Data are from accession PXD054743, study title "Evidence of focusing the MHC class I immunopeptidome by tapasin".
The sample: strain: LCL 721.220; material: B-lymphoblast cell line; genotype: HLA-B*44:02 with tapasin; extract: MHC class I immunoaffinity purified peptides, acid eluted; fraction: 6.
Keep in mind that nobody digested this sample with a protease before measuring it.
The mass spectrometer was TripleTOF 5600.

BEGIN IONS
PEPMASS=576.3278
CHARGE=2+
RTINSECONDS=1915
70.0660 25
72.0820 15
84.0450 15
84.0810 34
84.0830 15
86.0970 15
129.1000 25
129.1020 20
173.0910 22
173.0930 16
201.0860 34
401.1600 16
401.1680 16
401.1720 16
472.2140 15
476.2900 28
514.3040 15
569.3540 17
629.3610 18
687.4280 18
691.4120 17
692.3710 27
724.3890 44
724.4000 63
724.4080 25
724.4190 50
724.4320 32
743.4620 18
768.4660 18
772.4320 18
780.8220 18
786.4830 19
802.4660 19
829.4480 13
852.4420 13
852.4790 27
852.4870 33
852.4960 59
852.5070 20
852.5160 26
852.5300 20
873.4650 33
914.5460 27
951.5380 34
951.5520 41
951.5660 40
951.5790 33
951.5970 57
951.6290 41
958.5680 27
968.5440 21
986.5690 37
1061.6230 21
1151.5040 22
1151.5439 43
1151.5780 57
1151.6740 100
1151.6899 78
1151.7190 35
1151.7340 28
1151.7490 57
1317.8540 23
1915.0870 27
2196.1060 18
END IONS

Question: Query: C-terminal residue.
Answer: Residue: phenylalanine (F).

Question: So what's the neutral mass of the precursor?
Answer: A neutral mass of 1150.641 Da follows from (m/z − 1.00728) × 2.

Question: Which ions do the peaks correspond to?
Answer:
72.0820 imm V
84.0450 imm E-H2O
84.0810 imm K-NH3
86.0970 imm L/I
173.0930 a2
201.0860 b2
476.2900 y8 2+
724.4000 y6
772.4320 b7
852.4960 y7
873.4650 b8
951.5660 y8
958.5680 a9
968.5440 b9-H2O
986.5690 b9

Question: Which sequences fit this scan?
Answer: AEVKSRTTLF
Confidence in the match: 99%

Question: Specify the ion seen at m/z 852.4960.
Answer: It is y7 at m/z 852.4960: the last 7 residues (KSRTTLF), charge 1+.